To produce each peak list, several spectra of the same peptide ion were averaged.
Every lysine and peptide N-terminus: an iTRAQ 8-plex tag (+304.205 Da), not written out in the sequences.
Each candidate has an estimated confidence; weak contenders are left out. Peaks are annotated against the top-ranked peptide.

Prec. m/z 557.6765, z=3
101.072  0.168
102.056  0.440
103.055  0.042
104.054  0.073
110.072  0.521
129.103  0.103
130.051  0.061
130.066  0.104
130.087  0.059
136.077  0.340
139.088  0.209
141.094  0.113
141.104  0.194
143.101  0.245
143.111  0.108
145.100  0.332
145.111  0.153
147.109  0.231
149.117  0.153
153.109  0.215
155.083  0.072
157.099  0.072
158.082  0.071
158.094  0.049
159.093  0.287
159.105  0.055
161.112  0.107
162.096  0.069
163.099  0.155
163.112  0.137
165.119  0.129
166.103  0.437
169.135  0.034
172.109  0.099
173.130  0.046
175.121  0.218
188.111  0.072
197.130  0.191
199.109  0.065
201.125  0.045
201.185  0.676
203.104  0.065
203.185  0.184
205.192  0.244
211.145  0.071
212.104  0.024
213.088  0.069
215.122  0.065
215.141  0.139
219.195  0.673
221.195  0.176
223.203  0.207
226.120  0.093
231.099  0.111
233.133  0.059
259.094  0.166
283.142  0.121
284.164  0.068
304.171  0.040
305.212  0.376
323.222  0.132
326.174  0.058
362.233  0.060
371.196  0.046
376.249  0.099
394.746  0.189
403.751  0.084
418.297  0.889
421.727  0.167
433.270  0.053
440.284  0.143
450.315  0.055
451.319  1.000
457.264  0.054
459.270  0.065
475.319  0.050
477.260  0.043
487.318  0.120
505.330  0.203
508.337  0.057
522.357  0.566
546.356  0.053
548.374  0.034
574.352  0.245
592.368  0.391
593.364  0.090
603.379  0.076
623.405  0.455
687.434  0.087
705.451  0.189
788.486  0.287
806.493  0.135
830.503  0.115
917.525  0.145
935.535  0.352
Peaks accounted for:
Imm-E: 102.056
intact tag: 305.212
b1: 418.297
y5^2: 433.270
y1: 451.319
int LTEL: 457.264
b2-18: 487.318
b2: 505.330
y2: 522.357
b3-18: 574.352
b3: 592.368
b3 13C: 593.364
y3: 623.405
b4-18: 687.434
b4: 705.451
b5-18: 788.486
b5: 806.493
b6-18: 917.525
b6: 935.535
Best match: LSSLTELTAK - high, 99%
Modifications: only the fixed ones; Calculated monoisotopic mass: 1670.0076 Da; Share of listed intensity explained: 36%; Cleavages seen: 9 of 9

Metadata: Derived from Escherichia coli. The experiment used HCD for fragmentation.